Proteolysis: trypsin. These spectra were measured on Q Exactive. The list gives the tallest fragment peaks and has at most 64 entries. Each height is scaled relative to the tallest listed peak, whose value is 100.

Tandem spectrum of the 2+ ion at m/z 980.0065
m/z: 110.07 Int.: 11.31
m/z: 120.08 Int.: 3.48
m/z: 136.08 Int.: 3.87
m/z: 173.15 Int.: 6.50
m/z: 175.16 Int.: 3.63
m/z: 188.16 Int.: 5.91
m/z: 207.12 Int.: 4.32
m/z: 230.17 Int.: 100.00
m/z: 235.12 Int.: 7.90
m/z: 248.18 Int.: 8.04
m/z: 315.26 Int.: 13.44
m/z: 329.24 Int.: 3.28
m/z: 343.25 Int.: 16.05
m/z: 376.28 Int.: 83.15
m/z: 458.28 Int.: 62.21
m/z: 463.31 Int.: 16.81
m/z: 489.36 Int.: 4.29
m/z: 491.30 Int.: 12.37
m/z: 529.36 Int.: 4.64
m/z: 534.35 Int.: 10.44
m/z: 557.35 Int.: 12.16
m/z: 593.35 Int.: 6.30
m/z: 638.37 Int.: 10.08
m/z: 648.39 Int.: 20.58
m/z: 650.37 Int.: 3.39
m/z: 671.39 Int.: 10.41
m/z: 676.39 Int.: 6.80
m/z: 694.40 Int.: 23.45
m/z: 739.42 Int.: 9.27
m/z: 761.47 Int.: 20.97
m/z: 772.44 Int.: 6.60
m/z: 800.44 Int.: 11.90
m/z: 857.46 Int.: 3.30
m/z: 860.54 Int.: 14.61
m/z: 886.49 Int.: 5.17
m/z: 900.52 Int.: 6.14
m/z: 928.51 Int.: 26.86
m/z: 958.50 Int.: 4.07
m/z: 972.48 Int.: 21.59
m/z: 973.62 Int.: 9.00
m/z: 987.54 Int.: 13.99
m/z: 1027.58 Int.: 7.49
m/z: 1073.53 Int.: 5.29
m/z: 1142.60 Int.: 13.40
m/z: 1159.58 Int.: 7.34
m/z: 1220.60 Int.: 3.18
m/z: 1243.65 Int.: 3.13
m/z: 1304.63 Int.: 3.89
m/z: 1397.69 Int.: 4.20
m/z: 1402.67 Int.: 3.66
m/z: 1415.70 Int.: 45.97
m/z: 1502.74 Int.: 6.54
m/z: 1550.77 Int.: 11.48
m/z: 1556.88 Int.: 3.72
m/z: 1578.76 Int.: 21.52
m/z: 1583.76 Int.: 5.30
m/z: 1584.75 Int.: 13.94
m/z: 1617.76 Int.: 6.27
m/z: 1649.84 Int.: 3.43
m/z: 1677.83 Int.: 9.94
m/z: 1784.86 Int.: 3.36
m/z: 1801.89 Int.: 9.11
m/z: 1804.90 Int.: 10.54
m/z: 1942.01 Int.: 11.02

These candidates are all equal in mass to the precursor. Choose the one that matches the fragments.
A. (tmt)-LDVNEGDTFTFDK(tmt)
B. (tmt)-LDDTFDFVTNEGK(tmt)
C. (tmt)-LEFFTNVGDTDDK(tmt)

Selected: A, (tmt)-LDVNEGDTFTFDK(tmt). Matched fragment ions of the b and y series: 18 for A, 6 for B and 4 for C.

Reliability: 99%
What each peak is:
376.28: y1
491.30: y2
638.37: y3
739.42: y4
886.49: y5
987.54: y6
1159.58: y8
1402.67: y10
343.25: b1
458.28: b2
557.35: b3
671.39: b4
800.44: b5
857.46: b6
972.48: b7
1073.53: b8
1220.60: b9
1583.76: b12
1304.63: b10-NH3
315.26: a1
529.36: a3
772.44: a5
120.08: F immonium
230.17: cleaved tag